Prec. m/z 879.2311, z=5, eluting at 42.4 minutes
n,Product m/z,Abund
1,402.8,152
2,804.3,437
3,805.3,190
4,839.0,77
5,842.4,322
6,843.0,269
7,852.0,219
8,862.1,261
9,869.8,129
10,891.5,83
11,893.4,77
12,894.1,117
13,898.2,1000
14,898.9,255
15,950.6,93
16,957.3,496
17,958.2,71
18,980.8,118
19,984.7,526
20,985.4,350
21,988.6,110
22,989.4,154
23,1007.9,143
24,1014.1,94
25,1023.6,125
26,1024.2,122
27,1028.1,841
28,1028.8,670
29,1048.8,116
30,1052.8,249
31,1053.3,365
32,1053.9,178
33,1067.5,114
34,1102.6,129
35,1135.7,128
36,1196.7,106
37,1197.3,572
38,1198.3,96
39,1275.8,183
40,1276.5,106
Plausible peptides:
1) RAMCWVSTISFMAAEEM(+15.99)HWPVPMKAIGAQNLLTM(+15.99)PGGVAK [20%]
2) RAMCWVSTISFM(+15.99)AAEEMHWPVPMKAIGAQNLLTM(+15.99)PGGVAK [15%]
3) RAMCWVSTISFMAAEEM(+15.99)HWPVPM(+15.99)KAIGAQNLLTMPGGVAK [5%]
4) RAM(+15.99)CWVSTISFMAAEEMHWPVPMKAIGAQNLLTM(+15.99)PGGVAK [5%]
Matched peaks, taking the likeliest candidate:
843.0,b15 2+ or y17 2+
957.3,y19 2+
980.8,b17 2+
1135.7,b10

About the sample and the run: The sample under study is from Homo sapiens. The study asks which serum proteins travel with IgA1 in circulating immune complexes in IgA nephropathy. Serum IgA1 from patients and healthy controls was purified and separated by size exclusion chromatography into three molecular forms: immune complexes, polymeric IgA1 and monomeric IgA1. Each form was proteolytically digested and its proteome profiled by LC-MS. Digestion of the proteins employed trypsin. The instrument was LTQ Orbitrap Velos. Fragments were measured at unit resolution, so match them within 0.5 m/z.